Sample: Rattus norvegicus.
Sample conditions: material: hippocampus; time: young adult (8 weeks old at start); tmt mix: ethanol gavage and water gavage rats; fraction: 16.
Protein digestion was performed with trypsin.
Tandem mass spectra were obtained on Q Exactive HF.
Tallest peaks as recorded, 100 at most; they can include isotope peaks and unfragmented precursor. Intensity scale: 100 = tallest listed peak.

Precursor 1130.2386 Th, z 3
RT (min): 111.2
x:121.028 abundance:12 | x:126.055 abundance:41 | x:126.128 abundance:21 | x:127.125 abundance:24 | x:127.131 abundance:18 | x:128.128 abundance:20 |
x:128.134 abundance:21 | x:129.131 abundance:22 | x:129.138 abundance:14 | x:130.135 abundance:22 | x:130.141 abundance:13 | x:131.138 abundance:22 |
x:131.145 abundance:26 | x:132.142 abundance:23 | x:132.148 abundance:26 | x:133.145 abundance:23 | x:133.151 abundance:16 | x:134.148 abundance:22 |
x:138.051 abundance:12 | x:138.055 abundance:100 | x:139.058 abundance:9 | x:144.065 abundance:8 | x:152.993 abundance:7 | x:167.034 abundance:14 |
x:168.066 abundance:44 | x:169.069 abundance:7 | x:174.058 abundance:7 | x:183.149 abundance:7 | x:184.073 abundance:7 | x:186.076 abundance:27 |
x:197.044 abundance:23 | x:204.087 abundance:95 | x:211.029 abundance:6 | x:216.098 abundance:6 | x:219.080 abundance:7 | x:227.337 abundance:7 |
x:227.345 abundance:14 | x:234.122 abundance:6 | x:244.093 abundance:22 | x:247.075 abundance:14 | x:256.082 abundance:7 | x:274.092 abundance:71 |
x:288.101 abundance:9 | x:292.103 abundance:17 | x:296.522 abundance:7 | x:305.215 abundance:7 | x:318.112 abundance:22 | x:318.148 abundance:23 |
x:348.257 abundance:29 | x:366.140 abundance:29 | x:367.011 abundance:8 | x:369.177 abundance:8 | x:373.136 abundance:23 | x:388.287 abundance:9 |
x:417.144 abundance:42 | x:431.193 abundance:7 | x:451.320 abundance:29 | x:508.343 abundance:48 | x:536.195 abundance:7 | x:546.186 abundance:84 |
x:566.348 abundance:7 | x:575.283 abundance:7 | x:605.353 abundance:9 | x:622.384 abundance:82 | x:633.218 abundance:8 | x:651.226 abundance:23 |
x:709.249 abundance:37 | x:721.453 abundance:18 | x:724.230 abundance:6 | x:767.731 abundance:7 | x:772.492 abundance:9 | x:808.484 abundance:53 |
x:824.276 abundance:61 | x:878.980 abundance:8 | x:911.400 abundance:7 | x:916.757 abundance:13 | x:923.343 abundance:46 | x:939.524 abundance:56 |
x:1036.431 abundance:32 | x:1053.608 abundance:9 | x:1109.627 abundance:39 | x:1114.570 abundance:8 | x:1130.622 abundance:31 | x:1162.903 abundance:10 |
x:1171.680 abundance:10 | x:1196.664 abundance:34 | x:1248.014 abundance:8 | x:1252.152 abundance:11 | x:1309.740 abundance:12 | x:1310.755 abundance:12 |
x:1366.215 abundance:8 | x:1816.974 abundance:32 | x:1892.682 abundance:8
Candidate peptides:
1) [+42.0106]-MNEEYDVIVLGTGLTEC[+57.0215]ILSGIMSVNGK[+304.2071] [0.99]
Elemental formula: C140[13C]7H243N33[15N]2O49S3; Monoisotopic mass: 3387.6937 Da; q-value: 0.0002; Protein: Rab GDP dissociation inhibitor beta (Gdi2, P50399); Residues: 1-28; Order not shown by the fragments: V9-I18, G21-I22
Peaks accounted for:
ion	m/z
y1	451.32
y2	508.34
y3	622.38
y4	721.45
y5	808.48
y6	939.52
y8	1109.63
y9	1196.66
y10	1309.74
b1	174.06
b2	288.10
b3	417.14
b4	546.19
b5	709.25
b6	824.28
b7	923.34
b8	1036.43
y3-NH3	605.35
internal GTG	216.10
internal MS	219.08
internal NE	244.09
internal MSV	318.15
internal NEE	373.14
internal NEEY	536.20
whole tag	305.22
reporter	126.13
reporter	127.13
reporter	127.13
reporter	128.13
reporter	128.13
reporter	129.13
reporter	129.14
reporter	130.14
reporter	130.14
reporter	131.14
reporter	131.15
reporter	132.14
reporter	132.15
reporter	133.15
reporter	133.15
reporter	134.15
y10 isotope	1310.76